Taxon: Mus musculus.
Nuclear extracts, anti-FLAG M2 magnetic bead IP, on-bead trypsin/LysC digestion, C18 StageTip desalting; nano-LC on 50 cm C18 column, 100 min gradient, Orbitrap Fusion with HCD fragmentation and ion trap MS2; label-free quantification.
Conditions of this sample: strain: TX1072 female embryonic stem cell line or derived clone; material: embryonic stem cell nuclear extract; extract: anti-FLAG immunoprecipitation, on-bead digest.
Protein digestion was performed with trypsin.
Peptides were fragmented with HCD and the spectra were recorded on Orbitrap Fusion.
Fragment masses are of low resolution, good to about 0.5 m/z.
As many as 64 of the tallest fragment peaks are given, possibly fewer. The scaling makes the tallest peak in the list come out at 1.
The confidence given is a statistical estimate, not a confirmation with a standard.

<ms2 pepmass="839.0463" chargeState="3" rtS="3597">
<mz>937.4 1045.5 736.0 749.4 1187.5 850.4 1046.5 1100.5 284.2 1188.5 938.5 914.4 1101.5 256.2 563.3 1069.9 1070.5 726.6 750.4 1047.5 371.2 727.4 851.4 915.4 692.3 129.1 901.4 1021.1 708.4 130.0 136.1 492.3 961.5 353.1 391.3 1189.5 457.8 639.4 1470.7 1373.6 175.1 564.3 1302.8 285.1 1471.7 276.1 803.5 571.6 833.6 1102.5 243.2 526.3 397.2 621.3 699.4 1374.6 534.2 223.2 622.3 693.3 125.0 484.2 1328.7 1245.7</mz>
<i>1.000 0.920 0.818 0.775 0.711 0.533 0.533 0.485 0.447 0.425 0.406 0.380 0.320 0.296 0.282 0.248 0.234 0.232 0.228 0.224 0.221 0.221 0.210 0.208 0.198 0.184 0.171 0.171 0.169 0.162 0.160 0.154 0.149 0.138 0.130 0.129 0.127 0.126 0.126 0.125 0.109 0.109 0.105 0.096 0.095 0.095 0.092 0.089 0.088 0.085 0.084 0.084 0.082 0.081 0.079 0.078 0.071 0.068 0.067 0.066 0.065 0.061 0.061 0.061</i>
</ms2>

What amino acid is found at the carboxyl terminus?
Arginine, R.

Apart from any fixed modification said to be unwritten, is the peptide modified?
No, none.

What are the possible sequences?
{"KNPADISMGMPWSYSTGEATSER": "99%"}

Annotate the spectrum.
y1 175.1 | y3 391.3 | y4 492.3 | y5 563.3 | y6 692.3 | y7 749.4 | y8 850.4 | y9 937.4 | y10 1100.5 | y11 1187.5 | y12 1373.6 | y13 1470.7 | y13²⁺ 736.0 | b2 243.2 | b5 526.3 | b6 639.4 | b9 914.4 | b9²⁺ 457.8 | b10 1045.5 | b11²⁺ 571.6 | b12 1328.7 | b15²⁺ 833.6 | b6-H2O 621.3 | b13-H2O²⁺ 699.4 | b7-H2O or b13²⁺ 708.4 | imm(Y) 136.1 | y5 isotope 564.3 | y6 isotope 693.3 | y7 isotope 750.4 | y8 isotope 851.4 | b9 isotope 915.4 | y9 isotope 938.5 | b10 isotope 1046.5 | y10 isotope 1101.5 | y11 isotope 1188.5 | y12 isotope 1374.6 | y13 isotope 1471.7

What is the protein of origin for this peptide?
Ubiquitin carboxyl-terminal hydrolase 54 (Usp54, Q8BL06), residues 976 to 998.

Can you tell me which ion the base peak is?
m/z 937.4 represents y9, namely the last 9 residues (STGEATSER), charge 1+.